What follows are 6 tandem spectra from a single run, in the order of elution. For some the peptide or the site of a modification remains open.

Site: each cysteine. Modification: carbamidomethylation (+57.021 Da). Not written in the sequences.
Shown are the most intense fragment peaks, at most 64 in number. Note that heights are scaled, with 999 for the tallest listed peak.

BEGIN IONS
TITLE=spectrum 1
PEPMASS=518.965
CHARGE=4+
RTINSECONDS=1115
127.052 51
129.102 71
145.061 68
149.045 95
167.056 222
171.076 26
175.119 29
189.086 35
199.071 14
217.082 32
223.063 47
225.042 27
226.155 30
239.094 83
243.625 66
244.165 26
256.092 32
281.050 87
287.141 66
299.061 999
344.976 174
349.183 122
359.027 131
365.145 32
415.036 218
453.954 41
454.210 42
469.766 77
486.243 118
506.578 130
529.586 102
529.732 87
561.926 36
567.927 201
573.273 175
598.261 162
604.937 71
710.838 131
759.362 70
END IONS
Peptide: GSEDS[Phospho]PPKHAGNNESHSSR
Chance of being right: 80%
Next best: GS[Phospho]EDSPPKHAGNNESHSSR (confidence 20%)
Localization is not certain.
Protein match: Phosphatidylserine synthase 1 (PTDSS1, P48651)
Species: Homo sapiens
Fragment assignments, taking the likeliest candidate:
127.052 → b2-H2O
145.061 → b2
175.119 → y1
243.625 → y4^2+
256.092 → b3-H2O
287.141 → y5^2+
349.183 → y3
486.243 → y4
506.578 → y14^3+
529.732 → y10^2+
573.273 → y5
598.261 → y11^2+
710.838 → y13^2+
759.362 → y14^2+

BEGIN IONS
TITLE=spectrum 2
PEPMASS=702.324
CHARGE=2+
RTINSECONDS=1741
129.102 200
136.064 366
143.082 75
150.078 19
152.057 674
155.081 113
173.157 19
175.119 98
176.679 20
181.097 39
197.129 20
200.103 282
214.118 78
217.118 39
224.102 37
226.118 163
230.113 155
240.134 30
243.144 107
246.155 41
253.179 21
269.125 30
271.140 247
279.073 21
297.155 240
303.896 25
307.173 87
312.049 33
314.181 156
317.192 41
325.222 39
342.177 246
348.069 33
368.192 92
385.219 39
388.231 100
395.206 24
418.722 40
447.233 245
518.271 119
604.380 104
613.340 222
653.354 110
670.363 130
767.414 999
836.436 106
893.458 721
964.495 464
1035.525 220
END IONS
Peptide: GAAAAAGS[Phospho]PGPGAAAAR
Chance of being right: 99%
Next best: none
Molecular formula: C54H91N20O22P
Monoisotopic mass: 1402.6354 Da
Intensity explained: 71%
Bonds covered: 10 of 16
Protein match: Forkhead box protein D2 (FOXD2, O60548)
Species: Homo sapiens
Fragment assignments:
143.082 → internal AA
155.081 → internal PG
175.119 → y1
200.103 → b3
214.118 → internal AAA
226.118 → internal PGA
243.144 → a4
246.155 → y2
271.140 → b4
297.155 → internal PGAA
314.181 → a5
317.192 → y3
342.177 → b5
368.192 → internal PGAAA
388.231 → y4
395.206 → b6-H2O
418.722 → y10-H3PO4^2+
447.233 → y11-H3PO4^2+
518.271 → y13-H3PO4^2+
613.340 → y7
670.363 → y8
767.414 → y9
836.436 → y10-H3PO4
893.458 → y11-H3PO4
964.495 → y12-H3PO4
1035.525 → y13-H3PO4

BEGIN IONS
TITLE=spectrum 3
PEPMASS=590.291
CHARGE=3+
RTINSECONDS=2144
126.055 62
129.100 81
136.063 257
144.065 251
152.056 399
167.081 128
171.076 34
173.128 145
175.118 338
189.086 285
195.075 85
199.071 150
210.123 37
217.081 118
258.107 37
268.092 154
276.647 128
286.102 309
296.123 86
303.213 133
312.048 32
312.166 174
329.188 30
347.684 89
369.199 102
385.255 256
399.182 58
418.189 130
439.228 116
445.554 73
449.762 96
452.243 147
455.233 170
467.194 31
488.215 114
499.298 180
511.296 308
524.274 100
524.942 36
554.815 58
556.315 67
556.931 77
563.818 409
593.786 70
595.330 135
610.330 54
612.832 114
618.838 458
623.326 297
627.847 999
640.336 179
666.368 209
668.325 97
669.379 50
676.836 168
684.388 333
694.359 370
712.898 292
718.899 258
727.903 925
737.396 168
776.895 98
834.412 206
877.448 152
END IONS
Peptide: DTSIQEVVSRPSS[Phospho]KR
Chance of being right: 65%
Next best: DTSIQEVVSRPS[Phospho]SKR (confidence 25%); DTSIQEVVS[Phospho]RPSSKR (confidence 5%)
Localization is not certain.
Protein match: MAP7 domain-containing protein 3 (MAP7D3, Q8IWC1)
Species: Homo sapiens
Fragment assignments, taking the likeliest candidate:
175.118 → y1
189.086 → a2
199.071 → b2-H2O
217.081 → b2
258.107 → internal QE
286.102 → b3-H2O
303.213 → y2
449.762 → y8-H3PO4^2+
499.298 → y9-H3PO4^2+
556.315 → y5-H3PO4
563.818 → y10-H3PO4^2+
627.847 → y11-H3PO4^2+
668.325 → y11-NH3^2+
676.836 → y11^2+
684.388 → y12-H3PO4^2+
727.903 → y13-H3PO4^2+
776.895 → y13^2+

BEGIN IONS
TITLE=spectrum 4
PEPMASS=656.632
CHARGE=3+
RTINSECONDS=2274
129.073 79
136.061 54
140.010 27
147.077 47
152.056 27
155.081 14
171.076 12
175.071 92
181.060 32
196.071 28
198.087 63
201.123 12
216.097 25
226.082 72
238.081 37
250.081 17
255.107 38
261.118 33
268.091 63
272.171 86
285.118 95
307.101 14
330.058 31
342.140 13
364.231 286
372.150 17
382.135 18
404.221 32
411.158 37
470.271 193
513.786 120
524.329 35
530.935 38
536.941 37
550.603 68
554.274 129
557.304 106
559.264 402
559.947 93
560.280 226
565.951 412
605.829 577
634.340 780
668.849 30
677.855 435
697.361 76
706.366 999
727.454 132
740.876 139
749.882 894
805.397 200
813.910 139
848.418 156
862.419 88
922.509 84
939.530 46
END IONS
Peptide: SSS[Phospho]QSGSGPSSPDSVLRPR
Chance of being right: 98%
Next best: none
Molecular formula: C75H127N26O34P
Monoisotopic mass: 1966.8746 Da
Intensity explained: 72%
Bonds covered: 12 of 18
Protein match: Leucine-rich repeat and calponin homology domain-containing protein 4 (LRCH4, O75427)
Species: Homo sapiens
Fragment assignments:
147.077 → a2
155.081 → internal GP
175.071 → b2
198.087 → internal QS-H2O
216.097 → internal QS
272.171 → y2
364.231 → y6^2+
372.150 → b4-H3PO4
470.271 → y8^2+
513.786 → y9^2+
524.329 → y4-NH3
557.304 → y10^2+
605.829 → y11^2+
634.340 → y12^2+
668.849 → y13-H2O^2+
677.855 → y13^2+
697.361 → y14-H2O^2+
706.366 → y14^2+
727.454 → y6
740.876 → y15-H2O^2+
749.882 → y15^2+
805.397 → y16-NH3^2+
813.910 → y16^2+
848.418 → y17-H3PO4^2+
922.509 → y8-NH3
939.530 → y8

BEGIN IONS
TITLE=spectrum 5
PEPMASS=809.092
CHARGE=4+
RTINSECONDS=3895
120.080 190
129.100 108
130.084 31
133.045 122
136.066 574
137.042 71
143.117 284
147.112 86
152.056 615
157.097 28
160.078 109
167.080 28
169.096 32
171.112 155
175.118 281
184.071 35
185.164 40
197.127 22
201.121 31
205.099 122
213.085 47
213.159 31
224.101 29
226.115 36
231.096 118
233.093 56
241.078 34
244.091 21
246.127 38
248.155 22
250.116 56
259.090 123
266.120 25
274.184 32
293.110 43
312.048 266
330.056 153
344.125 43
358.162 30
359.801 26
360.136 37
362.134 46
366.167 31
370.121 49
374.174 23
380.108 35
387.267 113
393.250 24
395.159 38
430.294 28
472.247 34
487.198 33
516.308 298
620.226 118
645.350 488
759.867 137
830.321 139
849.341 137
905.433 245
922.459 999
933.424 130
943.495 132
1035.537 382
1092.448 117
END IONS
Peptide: MTEEEVEMLVAGHEDS[Phospho]NGCINYEELVR
Chance of being right: 90%
Next best: none
Molecular formula: C130H206N35O53PS3
Monoisotopic mass: 3232.3400 Da
Intensity explained: 54%
Bonds covered: 10 of 26
Protein match: Isoform Smooth muscle of Myosin light polypeptide 6 (MYL6, P60660-2)
Species: Homo sapiens
Fragment assignments:
143.117 → internal VA-CO
171.112 → internal VA
175.118 → y1
185.164 → internal LV-CO
205.099 → a2
213.085 → internal TE-H2O
213.159 → internal LV
231.096 → internal TE
233.093 → b2
241.078 → internal EE-H2O
259.090 → internal EE
266.120 → internal AGH
274.184 → y2
293.110 → internal YE
344.125 → b3-H2O
360.136 → internal TEE
362.134 → b3
374.174 → internal EML
387.267 → y3
487.198 → internal EEEV
516.308 → y4
645.350 → y5
830.321 → b7-H2O
905.433 → y7-NH3
922.459 → y7
1035.537 → y8
1092.448 → b9

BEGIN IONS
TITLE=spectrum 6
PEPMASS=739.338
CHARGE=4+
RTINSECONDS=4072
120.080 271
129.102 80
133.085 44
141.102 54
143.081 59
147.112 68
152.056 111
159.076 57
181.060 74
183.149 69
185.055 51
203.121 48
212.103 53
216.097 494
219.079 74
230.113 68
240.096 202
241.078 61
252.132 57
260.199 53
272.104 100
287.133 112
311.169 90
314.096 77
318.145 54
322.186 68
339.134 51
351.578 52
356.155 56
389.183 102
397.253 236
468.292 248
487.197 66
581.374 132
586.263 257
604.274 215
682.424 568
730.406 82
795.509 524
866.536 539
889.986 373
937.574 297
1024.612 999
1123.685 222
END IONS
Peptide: SQASMVINS[Phospho]DTDDEEEVSAALTLAHLK
Chance of being right: 60%
Next best: SQASMVINSDT[Phospho]DDEEEVSAALTLAHLK (confidence 30%); SQAS[Phospho]MVINSDTDDEEEVSAALTLAHLK (confidence 5%)
Localization is not certain.
Protein match: Mediator of DNA damage checkpoint protein 1 (MDC1, Q14676)
Species: Homo sapiens
Fragment assignments, taking the likeliest candidate:
129.102 → y1-H2O
143.081 → internal AA
147.112 → y1
159.076 → internal AS
212.103 → internal SAA-H2O
216.097 → b2
219.079 → internal SM
230.113 → internal SAA
260.199 → y2
287.133 → b3
318.145 → internal SMV
322.186 → internal LAH
356.155 → b4-H2O
389.183 → internal ASMV
397.253 → y3
468.292 → y4
487.197 → b5-H2O
581.374 → y5
586.263 → b6-H2O
604.274 → b6
682.424 → y6
795.509 → y7
866.536 → y8
937.574 → y9
1024.612 → y10
1123.685 → y11

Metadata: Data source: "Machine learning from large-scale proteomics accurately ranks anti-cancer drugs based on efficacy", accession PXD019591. Sample: Homo sapiens. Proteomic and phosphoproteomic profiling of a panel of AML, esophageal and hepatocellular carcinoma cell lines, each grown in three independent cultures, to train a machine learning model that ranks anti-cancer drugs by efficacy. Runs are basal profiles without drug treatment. Sample conditions: material: cancer cell line. The enzyme used for digestion was trypsin. For these measurements the instrument was Q Exactive Plus.